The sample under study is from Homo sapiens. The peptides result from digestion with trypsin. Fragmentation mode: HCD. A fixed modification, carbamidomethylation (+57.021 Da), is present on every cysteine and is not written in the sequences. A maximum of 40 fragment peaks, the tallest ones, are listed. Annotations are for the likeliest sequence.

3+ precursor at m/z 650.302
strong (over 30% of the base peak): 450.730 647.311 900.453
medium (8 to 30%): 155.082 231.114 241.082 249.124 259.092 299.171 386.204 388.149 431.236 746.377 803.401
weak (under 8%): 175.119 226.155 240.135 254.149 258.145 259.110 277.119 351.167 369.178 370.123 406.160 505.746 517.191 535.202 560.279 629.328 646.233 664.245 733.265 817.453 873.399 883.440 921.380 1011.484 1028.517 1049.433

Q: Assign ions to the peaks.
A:
- internal-PG, 155.082
- y1, 175.119
- internal-SK(+42.01)-H2O, 240.135
- internal-EE-H2O, 241.082
- a2, 249.124
- internal-PGV, 254.149
- internal-SK(+42.01), 258.145
- internal-EE, 259.092
- b2-H2O, 259.110
- b2, 277.119
- internal-K(+42.01)Q, 299.171
- internal-SK(+42.01)Q, 386.204
- b3-H2O, 388.149
- b3, 406.160
- y3, 431.236
- y8++, 450.730
- b4-H2O, 517.191
- b4, 535.202
- y4, 560.279
- b5-H2O, 646.233
- y5, 647.311
- b5, 664.245
- b6-H2O, 733.265
- y6, 746.377
- y7, 803.401
- y8, 900.453
- b7, 921.380
- y9-NH3, 1011.484
- y9, 1028.517
- b8, 1049.433

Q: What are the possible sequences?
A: EFEEESK(+42.01)QPGVSEQQR
Confidence in the match: very strong, 99%

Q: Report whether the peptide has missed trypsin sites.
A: No.